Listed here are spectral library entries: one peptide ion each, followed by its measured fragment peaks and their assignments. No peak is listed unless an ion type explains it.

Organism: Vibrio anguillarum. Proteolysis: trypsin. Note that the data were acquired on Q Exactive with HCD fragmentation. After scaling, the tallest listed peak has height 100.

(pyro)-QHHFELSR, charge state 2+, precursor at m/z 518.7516
[84.04:6] [a1]
[86.10:16] [immonium L/I]
[101.07:1] [immonium Q]
[102.06:4] [immonium E]
[110.07:100] [immonium H]
[112.09:2] [immonium R-NH3]
[120.08:9] [immonium F]
[158.09:5] [y1-NH3]
[175.12:17] [y1]
[221.10:19] [a2]
[245.12:2] [y2-NH3]
[249.10:16] [b2]
[257.14:1] [HF-CO internal]
[262.15:3] [y2]
[285.13:4] [HF internal]
[358.16:4] [a3]
[375.24:6] [y3]
[386.16:10] [b3]
[394.71:5] [y6 2+]
[504.28:6] [y4]
[651.35:11] [y5]
[788.40:3] [y6]
Confidence in the match: confident, 99%

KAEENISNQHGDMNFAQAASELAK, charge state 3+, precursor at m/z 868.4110
[182.13:14] [b2-H2O]
[183.11:23] [b2-NH3]
[199.07:17] [SE-H2O internal]
[200.10:20] [AQ internal]
[200.14:59] [b2]
[201.09:15] [AE internal]
[217.08:19] [SE internal]
[218.15:100] [y2]
[271.14:14] [AQA internal]
[310.11:16] [HGD internal]
[311.17:31] [b3-H2O]
[312.16:15] [b3-NH3]
[329.18:22] [b3]
[330.17:16] [SEL internal]
[331.23:56] [y3]
[401.20:12] [ASEL internal]
[440.21:16] [b4-H2O]
[458.23:15] [b4]
[460.28:21] [y4]
[547.31:49] [y5]
[555.24:31] [b5-NH3]
[576.28:22] [b10 2+]
[596.27:20] [b11-NH3 2+]
[604.79:15] [b11 2+]
[618.35:46] [y6]
[653.79:16] [b12-NH3 2+]
[657.36:12] [a6]
[662.30:77] [b12 2+]
[685.35:28] [b6]
[689.38:57] [y7]
[727.82:12] [b13 2+]
[728.32:12] [b13 2+ M+1]
[776.33:16] [b14-NH3 2+]
[784.84:54] [b14 2+]
[795.37:27] [y15 2+]
[795.87:29] [y15 2+ M+1]
[800.41:21] [y8-NH3]
[817.44:28] [y8]
[858.38:50] [b15 2+]
[862.74:43] [parent-NH3 3+]
[888.48:44] [y9]
[893.89:35] [b16 2+]
[957.92:25] [b17 2+]
[959.94:24] [y18 2+]
[993.44:20] [b18 2+]
[1014.48:26] [b9]
[1035.54:21] [y10]
[1073.50:17] [y20 2+]
[1138.02:14] [y21 2+]
[1149.60:18] [y11]
[1202.54:14] [y22 2+]
[1238.06:13] [y23 2+]
[1238.57:23] [y23 2+ M+1]
[1280.63:13] [y12]
[1452.68:29] [y14]
Confidence in the match: confident, 99%